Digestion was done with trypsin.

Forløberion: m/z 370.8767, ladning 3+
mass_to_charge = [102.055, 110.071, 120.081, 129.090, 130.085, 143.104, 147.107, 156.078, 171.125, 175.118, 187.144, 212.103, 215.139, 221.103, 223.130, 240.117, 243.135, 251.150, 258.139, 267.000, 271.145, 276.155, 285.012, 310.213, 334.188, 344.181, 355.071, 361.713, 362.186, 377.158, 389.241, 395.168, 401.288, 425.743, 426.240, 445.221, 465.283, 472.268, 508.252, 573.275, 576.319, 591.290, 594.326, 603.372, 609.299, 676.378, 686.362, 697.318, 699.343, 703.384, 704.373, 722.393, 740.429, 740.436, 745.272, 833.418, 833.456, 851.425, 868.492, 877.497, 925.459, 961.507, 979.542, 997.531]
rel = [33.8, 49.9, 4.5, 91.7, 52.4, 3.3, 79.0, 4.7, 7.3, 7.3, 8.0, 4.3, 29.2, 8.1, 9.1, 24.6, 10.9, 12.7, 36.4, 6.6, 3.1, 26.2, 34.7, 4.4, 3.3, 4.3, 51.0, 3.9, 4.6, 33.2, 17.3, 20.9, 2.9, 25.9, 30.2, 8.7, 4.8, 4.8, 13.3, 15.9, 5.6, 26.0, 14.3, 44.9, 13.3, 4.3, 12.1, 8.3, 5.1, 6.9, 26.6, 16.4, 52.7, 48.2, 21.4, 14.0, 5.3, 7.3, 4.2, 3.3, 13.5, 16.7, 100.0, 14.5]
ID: IEQHLTLEK (confidence 0.99)
Mods: none
Calculated mass: 1109.6081 Da
Explained intensity: 40%
Cleavages seen: 6 of 8
Measured neutral mass: 1109.608 Da
Assignments: 276.155 [y2]; 389.241 [y3]; 603.372 [y5]; 740.429 [y6]; 868.492 [y7]; 997.531 [y8]; 243.135 [b2]; 508.252 [b4]; 722.393 [b6]; 130.085 [y1-NH3]; 361.713 [y6-H2O++]; 425.743 [y7-H2O++]; 426.240 [y7-NH3++]; 704.373 [b6-H2O]; 215.139 [a2]; 344.181 [internal TLE]; 377.158 [internal EQH-H2O]; 395.168 [internal EQH]; 465.283 [internal HLTL]; 102.055 [imm. E]; 110.071 [imm. H]